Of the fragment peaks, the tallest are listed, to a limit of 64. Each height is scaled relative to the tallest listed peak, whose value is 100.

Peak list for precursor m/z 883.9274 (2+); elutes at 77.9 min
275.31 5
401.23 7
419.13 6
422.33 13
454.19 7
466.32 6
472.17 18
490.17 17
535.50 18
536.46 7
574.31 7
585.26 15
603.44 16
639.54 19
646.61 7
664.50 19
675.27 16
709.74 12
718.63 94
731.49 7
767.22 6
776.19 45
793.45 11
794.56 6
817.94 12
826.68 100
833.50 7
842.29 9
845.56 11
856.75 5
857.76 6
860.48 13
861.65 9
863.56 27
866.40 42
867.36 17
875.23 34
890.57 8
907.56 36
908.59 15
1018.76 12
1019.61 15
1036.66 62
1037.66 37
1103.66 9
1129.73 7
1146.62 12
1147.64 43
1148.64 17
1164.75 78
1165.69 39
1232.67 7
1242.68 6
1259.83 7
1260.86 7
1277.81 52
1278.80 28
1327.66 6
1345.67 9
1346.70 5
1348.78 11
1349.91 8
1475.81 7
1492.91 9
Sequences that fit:
#1 DTDSALQENEELFKK	secure, 99%
Mods: none; Molecular formula: C75H119N19O30; Mass error: +1.8 ppm; Explained intensity: 83%; Organism: Staphylococcus aureus; Observed mass: 1765.840 Da; Residues the ladder does not order: none
Peak labels:
y(2)	275.31
b(4)-18	401.23
b(4)	419.13
y(3)	422.33
b(5)-18	472.17
b(5)	490.17
y(4)	535.50
y(4) isotope	536.46
b(6)-18	585.26
b(6)	603.44
y(10)^2	639.54
y(5)-18	646.61
y(5)	664.50
y(11)^2	675.27
y(12)^2	718.63
b(7)	731.49
y(13)^2	776.19
y(6)	793.45
y(6) isotope	794.56
y(14)^2	826.68
b(8)	860.48
prec-18^2	875.23
y(7)-17	890.57
y(7)	907.56
y(7) isotope	908.59
y(8)-17	1019.61
y(8)	1036.66
y(8) isotope	1037.66
b(10)	1103.66
y(9)-18	1146.62
y(9)-17	1147.64
y(9)-17 isotope	1148.64
y(9)	1164.75
y(9) isotope	1165.69
b(11)	1232.67
y(10)-18	1259.83
y(10)-17	1260.86
y(10)	1277.81
y(10) isotope	1278.80
b(12)-18	1327.66
b(12)	1345.67
b(12) isotope	1346.70
y(11)	1348.78
y(11) isotope	1349.91
b(13)-17	1475.81
b(13)	1492.91

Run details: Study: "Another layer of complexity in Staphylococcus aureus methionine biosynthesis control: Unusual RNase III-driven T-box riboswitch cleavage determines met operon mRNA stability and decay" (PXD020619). The sample derives from Staphylococcus aureus subsp. aureus str. Newman. Digestion: trypsin. The experiment used CID for fragmentation. The fragment scans are low resolution (about ±0.5 m/z).